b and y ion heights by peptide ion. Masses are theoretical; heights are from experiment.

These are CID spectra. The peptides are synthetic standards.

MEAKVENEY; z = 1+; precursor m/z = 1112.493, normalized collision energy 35
332.127 / 70 = b3,
425.167 / 20 = y3,
460.222 / 220 = b4,
554.209 / 20 = y4,
559.291 / 639 = b5,
653.278 / 100 = y5,
688.333 / 529 = b6,
781.373 / 280 = y6,
802.376 / 310 = b7,
852.410 / 929 = y7,
931.419 / 999 = b8,
981.452 / 30 = y8

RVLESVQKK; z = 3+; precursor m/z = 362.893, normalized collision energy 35
147.113 / 151 = y1,
185.134 / 151 = b3^2,
251.671 / 151 = y4^2,
256.177 / 151 = b2,
275.208 / 121 = y2,
295.187 / 999 = y5^2,
342.706 / 182 = b6^2,
369.261 / 303 = b3,
403.266 / 363 = y3,
406.735 / 61 = b7^2,
416.250 / 61 = y7^2,
465.785 / 61 = y8^2,
470.782 / 272 = b8^2,
498.303 / 636 = b4,
502.335 / 182 = y4,
585.336 / 303 = b5,
589.367 / 182 = y5,
684.404 / 61 = b6

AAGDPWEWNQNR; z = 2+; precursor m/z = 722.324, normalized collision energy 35
289.162 / 30 = y2,
315.130 / 80 = b4,
412.183 / 20 = b5,
417.220 / 40 = y3,
516.736 / 40 = y7^2,
531.263 / 200 = y4,
565.262 / 999 = y8^2,
598.262 / 110 = b6,
622.776 / 90 = y9^2,
651.286 / 140 = y10^2,
686.805 / 90 = y11^2,
717.343 / 180 = y5,
846.385 / 170 = y6,
913.384 / 120 = b8,
1027.427 / 20 = b9,
1032.465 / 60 = y7,
1129.517 / 300 = y8,
1155.485 / 20 = b10,
1269.528 / 20 = b11,
1301.566 / 10 = y10

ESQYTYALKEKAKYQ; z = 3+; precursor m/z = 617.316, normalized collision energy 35
217.082 / 50 = b2,
310.140 / 20 = y2,
345.140 / 30 = b3,
447.756 / 30 = y7^2,
504.298 / 30 = y8^2,
508.204 / 30 = b4,
509.272 / 40 = y4,
539.816 / 619 = y9^2,
609.251 / 30 = b5,
637.367 / 20 = y5,
671.872 / 320 = y11^2,
753.404 / 719 = y12^2,
766.409 / 20 = y6,
817.433 / 999 = y13^2,
843.352 / 40 = b7,
852.436 / 120 = b14^2